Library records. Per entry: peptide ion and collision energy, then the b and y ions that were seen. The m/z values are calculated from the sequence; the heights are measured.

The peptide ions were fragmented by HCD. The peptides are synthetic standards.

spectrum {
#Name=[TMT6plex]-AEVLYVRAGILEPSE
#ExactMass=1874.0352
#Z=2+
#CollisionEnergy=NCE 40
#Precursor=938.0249
# peak_mz;Height;annotation
148.060;600;y1
235.092;4500;y2
301.207;4299;b1
332.145;5898;y3
430.250;10000;b2
461.188;300;y4
529.318;5400;b3
530.821;1200;b7++
566.340;300;b8++
594.851;1400;b9++
642.402;7500;b4
651.393;1801;b10++
707.935;1801;b11++
772.456;3501;b12++
805.466;7300;b5
820.982;400;b13++
864.498;400;b14++
904.534;2500;b6
971.516;700;y9
1070.584;800;y10
1188.694;300;b9
1233.647;1000;y11
1301.778;300;b10
1346.731;1200;y12
1445.800;1100;y13
1543.905;300;b12
1574.842;500;y14
}

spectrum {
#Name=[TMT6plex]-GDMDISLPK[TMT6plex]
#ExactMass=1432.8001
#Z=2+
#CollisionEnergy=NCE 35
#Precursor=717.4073
# peak_mz;Height;annotation
287.192;600;b1
376.276;1400;y1
402.219;3201;b2
473.328;10000;y2
533.259;600;b3
586.413;800;y3
648.286;6899;b4
673.445;1300;y4
761.370;1600;b5
786.529;1700;y5
848.402;3000;b6
901.556;300;y6
961.486;1600;b7
1032.596;300;y7
}

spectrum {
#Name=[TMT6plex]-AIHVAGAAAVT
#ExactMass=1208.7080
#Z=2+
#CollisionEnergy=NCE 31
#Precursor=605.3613
# peak_mz;Height;annotation
219.134;200;y2
361.232;700;b5++
389.742;2400;b6++
414.291;100;b2
425.261;5601;b7++
460.779;10000;b8++
496.298;6099;b9++
545.832;400;b10++
551.350;600;b3
650.419;400;b4
721.456;200;b5
778.477;100;b6
849.514;200;b7
920.552;200;b8
991.589;300;b9
}

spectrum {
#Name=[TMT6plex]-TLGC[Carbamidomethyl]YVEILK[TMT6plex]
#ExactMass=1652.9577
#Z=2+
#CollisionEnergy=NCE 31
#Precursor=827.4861
# peak_mz;Height;annotation
331.218;6299;b1
376.276;10000;y1
444.302;6099;b2
489.360;6201;y2
501.323;2400;b3
602.444;5400;y3
661.354;3501;b4
662.381;300;y9++
731.486;5698;y4
824.417;4700;b5
830.555;3999;y5
923.486;4399;b6
993.618;2900;y6
1052.528;6899;b7
1153.649;1899;y7
1165.612;5498;b8
1210.670;5601;y8
1278.697;4700;b9
1323.754;3999;y9
}

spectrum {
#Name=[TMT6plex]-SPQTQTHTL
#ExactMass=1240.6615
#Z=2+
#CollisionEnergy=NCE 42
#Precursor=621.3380
# peak_mz;Height;annotation
233.150;1500;y2
317.202;6899;b1
370.208;2000;y3
505.267;1100;b7++
542.314;7998;b3
555.791;1000;b8++
643.361;6699;b4
771.420;10000;b5
872.468;6899;b6
}

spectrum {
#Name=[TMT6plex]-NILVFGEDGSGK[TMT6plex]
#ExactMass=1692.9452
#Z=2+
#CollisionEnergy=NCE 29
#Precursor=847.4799
# peak_mz;Height;annotation
344.213;3701;b1
376.276;1100;y1
433.297;1000;y2
457.297;5801;b2
520.329;500;y3
570.381;8301;b3
577.351;9502;y4
669.450;10000;b4
692.378;2200;y5
816.518;4299;b5
821.420;1200;y6
873.540;800;b6
878.442;6099;y7
1002.582;1400;b7
1025.510;9399;y8
1117.609;5498;b8
1124.578;4900;y9
1237.663;4700;y10
1261.663;500;b10
1318.684;400;b11
1350.747;1300;y11
}

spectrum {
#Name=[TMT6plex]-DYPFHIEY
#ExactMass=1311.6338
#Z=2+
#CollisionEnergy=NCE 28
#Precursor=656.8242
# peak_mz;Height;annotation
311.124;100;y2
345.197;300;b1
424.208;200;y3
445.224;10000;b5++
501.766;3301;b6++
508.260;400;b2
561.267;400;y4
566.287;5498;b7++
605.313;100;b3
752.382;3201;b4
889.441;1200;b5
1002.525;100;b6
}

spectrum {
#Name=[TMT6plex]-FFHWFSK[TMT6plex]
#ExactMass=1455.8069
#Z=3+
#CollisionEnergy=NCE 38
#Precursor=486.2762
# peak_mz;Height;annotation
331.187;1600;b3++
376.276;2800;y1
377.239;4500;b1
424.226;1000;b4++
463.308;9302;y2
497.760;200;b5++
524.307;10000;b2
610.376;8999;y3
661.366;7300;b3
796.456;1500;y4
847.445;100;b4
}